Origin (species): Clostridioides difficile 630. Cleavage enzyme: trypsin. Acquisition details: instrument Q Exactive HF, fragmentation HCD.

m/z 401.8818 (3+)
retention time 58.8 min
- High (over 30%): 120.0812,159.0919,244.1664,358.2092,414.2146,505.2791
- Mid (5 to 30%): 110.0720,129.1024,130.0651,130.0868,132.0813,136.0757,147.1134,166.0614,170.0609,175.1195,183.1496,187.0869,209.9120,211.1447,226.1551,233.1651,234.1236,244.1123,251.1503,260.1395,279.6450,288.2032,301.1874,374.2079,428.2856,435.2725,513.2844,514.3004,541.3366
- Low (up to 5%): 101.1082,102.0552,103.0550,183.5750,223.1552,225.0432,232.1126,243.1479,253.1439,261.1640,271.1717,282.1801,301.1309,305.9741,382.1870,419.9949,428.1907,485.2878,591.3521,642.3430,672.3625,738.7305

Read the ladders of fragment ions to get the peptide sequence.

In neutral form, the 3+ precursor at m/z 401.8818 has a mass of 1202.624 Da.

Reading the y ions from the C-terminus, with water plus a proton (19.018) as the start:
y1 147.1134: +128.0956 = K
y2 244.1664: +97.0530 = P
y3 301.1874: +57.0210 = G
y4 358.2092: +57.0218 = G
y5 505.2791: +147.0699 = F
Last y ion to whole peptide (MH+): 698.35 = residues left unassigned

b ions in order from the N-terminus, measured from a proton (1.007):
b2 251.1503: +250.1430 = perhaps H + L/I (order unknown)
b3 414.2146: +163.0643 = Y
b4 513.2844: +99.0698 = V

Given the precursor mass, the b ion at 513.2844 and the y ion at 505.2791 break bonds that are 186.07 apart: W

Putting the steps together: [gap 250.1430]YVWFGGPK. This is not a full sequence.

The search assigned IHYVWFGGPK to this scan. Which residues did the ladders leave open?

- IH: calculated 250.143, observed 250.1430
The peptide's calculated mass is 1202.624 Da.

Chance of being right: 0.99
Assigned peaks:
101.1082	imm. K
110.0720	imm. H
120.0812	imm. F
129.1024	y1-H2O
130.0868	y1-NH3
136.0757	imm. Y
147.1134	y1
159.0919	imm. W
223.1552	a2
226.1551	y2-H2O
244.1664	y2
251.1503	b2
253.1439	y5++
301.1309	int HY
301.1874	y3
358.2092	y4
414.2146	b3
485.2878	a4
505.2791	y5
513.2844	b4